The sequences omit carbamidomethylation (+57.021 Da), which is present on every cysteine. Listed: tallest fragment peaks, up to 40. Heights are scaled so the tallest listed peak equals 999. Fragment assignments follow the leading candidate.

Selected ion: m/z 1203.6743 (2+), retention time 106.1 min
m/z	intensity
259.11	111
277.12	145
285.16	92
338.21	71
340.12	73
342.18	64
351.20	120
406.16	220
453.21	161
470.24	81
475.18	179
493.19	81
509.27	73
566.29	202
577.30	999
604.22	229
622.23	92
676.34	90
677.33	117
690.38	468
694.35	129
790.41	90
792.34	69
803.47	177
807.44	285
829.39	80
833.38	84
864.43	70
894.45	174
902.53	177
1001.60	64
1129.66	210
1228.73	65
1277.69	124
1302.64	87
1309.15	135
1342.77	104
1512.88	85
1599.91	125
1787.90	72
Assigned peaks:
  351.20 y3
  577.30 y5
  690.38 y6
  803.47 y7
  902.53 y8
  1001.60 y9
  1129.66 y11
  1228.73 y12
  1342.77 y13
  1512.88 y15
  1599.91 y16
  338.21 b3
  509.27 b5
  566.29 b6
  694.35 b7
  807.44 b8
  1277.69 b13
  676.34 b7-H2O
  677.33 b7-NH3
  790.41 b8-NH3
  285.16 internal LGN
  342.18 internal LGNG
Call: [Gln->pyro-Glu]-QILGNGQLSGLNVGAVVILPEGFK - secure, 99%
PTMs: cyclisation to pyroglutamate on the N-terminus; Formula: C110H180N28O32; Monoisotopic mass: 2405.3318 Da; Mass error: +0.9 ppm; Share of listed intensity explained: 65%; Cleavages seen: 15 of 23; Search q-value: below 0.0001; Protein's organism: Ectocarpus siliculosus

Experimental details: In terms of species, the sample is from Ectocarpus siliculosus. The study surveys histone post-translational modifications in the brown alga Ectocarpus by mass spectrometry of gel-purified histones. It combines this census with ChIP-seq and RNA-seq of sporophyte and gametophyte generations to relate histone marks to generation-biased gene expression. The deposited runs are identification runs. Experimental condition: strain: Ec32; material: histones from isolated nuclei; extract: acid-extracted histones, SDS-PAGE gel band, protease digest. The digest was prepared with trypsin. Instrument: Q Exactive HF-X, HCD.